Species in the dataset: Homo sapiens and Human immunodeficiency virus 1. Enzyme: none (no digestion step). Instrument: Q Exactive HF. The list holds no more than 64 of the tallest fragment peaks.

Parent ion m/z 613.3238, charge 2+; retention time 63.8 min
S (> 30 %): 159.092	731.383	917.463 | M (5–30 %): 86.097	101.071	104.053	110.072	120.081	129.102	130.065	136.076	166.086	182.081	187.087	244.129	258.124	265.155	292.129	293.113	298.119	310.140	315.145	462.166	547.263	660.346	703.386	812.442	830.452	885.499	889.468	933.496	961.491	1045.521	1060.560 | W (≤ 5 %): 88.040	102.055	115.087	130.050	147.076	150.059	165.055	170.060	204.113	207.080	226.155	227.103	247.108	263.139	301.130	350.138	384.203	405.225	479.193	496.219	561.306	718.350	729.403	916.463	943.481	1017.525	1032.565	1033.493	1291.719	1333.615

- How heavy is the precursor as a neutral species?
  1224.633 Da = 2 × (m/z − 1.00728).

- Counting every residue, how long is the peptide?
  11 amino acid residues.

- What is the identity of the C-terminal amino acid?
  That is phenylalanine (F).

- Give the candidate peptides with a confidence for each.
  FTRPGLGTMVF
How sure: confident
Close rivals: nothing close

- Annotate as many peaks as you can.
  - b9, 961.491
- immonium L/I, 86.097
- immonium F, 120.081
- b8, 830.452
- immonium M, 104.053
- y1, 166.086
- b8-H2O, 812.442
- b10, 1060.560
- a9, 933.496
- y2, 265.155
- a10, 1032.565
- b9-H2O, 943.481
- b3, 405.225
- b7, 729.403
Probably co-isolated: RQFDLAWQY, 2+, precursor 613.80. Ions: y1 182.081, y2 310.140, y3 496.219, b4 547.263, b5 660.346, b6 731.383, b7 917.463, b8 1045.521